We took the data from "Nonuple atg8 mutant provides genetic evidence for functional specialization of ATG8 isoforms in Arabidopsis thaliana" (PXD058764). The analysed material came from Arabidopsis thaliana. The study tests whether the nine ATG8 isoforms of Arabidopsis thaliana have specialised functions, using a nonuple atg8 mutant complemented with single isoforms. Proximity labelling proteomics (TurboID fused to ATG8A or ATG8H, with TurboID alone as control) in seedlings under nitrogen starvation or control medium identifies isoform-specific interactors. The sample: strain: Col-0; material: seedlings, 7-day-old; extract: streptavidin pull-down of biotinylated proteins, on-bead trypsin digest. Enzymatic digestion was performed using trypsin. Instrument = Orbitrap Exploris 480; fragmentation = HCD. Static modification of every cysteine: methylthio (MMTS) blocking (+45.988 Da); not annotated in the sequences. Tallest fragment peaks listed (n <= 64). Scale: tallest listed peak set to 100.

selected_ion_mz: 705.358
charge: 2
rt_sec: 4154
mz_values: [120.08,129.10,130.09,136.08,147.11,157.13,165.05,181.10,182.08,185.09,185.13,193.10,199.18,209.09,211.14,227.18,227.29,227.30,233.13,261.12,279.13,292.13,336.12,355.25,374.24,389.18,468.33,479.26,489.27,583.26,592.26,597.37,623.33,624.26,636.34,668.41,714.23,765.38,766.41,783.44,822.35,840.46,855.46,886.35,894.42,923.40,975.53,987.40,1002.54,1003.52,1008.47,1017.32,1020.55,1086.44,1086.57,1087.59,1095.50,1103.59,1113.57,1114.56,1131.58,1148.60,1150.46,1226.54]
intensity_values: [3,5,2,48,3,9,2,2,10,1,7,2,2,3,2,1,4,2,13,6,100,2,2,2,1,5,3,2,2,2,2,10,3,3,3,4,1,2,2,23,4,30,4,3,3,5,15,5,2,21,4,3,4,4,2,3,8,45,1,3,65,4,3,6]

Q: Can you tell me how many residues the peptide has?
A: The peptide is 12 residues long.

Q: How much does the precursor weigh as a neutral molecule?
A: 1408.701 Da, obtained as 2 × (m/z − 1.00728).

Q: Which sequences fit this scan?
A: RVVLEADGYQPY
Chance of being right: 99%
Other candidates: n/a

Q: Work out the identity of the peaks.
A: y(2) 279.13; b(10) 1131.58; imm Y 136.08; a(10) 1103.59; b(8) 840.46; b(7) 783.44; b(9) 1003.52; a(9) 975.53; b(5) 597.37; y(1) 182.08; y(2)-H2O 261.12; y(3)-H2O 389.18; b(6) 668.41; b(4) 468.33; b(10)-NH3 1114.56; b(3) 355.25; b(7)-NH3 766.41; int YQ 292.13; int DGY 336.12; b(10)-H2O 1113.57

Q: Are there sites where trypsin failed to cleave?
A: Number missed: 1, directly after R1.

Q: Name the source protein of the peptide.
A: Dynamin-2A (DRP2A, Q9SE83), residues 391 to 402; number of other genes with the same peptide: 3.

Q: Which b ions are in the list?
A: b3, b4, b5, b6, b7, b8, b9 and b10.